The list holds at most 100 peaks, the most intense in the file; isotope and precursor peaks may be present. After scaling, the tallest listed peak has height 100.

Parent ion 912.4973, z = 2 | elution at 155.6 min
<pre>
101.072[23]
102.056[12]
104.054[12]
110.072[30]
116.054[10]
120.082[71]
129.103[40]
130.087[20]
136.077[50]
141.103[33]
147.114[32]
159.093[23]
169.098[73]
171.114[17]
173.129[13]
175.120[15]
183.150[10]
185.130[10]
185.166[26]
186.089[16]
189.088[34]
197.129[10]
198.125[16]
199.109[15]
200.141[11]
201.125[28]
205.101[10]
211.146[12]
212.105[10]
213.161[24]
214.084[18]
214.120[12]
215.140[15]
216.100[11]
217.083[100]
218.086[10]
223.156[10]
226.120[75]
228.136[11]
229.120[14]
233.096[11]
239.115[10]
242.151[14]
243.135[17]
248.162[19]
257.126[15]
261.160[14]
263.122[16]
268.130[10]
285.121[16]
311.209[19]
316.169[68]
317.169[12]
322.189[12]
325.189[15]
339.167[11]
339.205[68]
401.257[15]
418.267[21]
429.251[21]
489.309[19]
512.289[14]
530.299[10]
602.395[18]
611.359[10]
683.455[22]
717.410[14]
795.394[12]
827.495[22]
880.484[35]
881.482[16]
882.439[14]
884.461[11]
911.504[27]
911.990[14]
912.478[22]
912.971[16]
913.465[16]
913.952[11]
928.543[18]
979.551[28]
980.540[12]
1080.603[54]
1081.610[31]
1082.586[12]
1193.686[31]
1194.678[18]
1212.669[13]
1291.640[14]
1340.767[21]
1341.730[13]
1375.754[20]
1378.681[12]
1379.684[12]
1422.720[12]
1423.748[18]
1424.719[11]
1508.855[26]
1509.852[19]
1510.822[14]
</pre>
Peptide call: SEVPAFLTVYDIAGLTK - confident
Precursor error: +4.6 ppm; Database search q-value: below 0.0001; Taxon: Candida albicans; Order taken from the database: S1-E2, P4-A5, G14-L15
Peak labels: 147.114 (y1 +K) | 248.162 (y2 +T) | 418.267 (y4 +GL) | 489.309 (y5 +A) | 602.395 (y6 +I) | 717.410 (y7 +D) | 880.484 (y8 +Y) | 979.551 (y9 +V) | 1080.603 (y10 +T) | 1193.686 (y11 +L) | 1340.767 (y12 +F) | 1508.855 (y14 +PA) | 217.083 (b2 +SE) | 129.103 (y1-H2O) | 130.087 (y1-NH3) | 189.088 (a2) | 242.151 (IAG internal) | 316.169 (PAF internal) | 429.251 (PAFL internal) | 530.299 (PAFLT internal) | 102.056 (Imm-E) | 120.082 (Imm-F) | 136.077 (Imm-Y) | 218.086 (b2 isotope) | 317.169 (PAF internal isotope) | 881.482 (y8 isotope) | 1081.610 (y10 isotope) | 1509.852 (y14 isotope)

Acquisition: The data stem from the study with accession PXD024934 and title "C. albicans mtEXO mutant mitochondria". The material is from Candida albicans. Recorded for this sample: material: isolated mitochondria; extract: FASP trypsin digest. Proteins were digested with trypsin. Run on LTQ Orbitrap Elite, fragmented with HCD.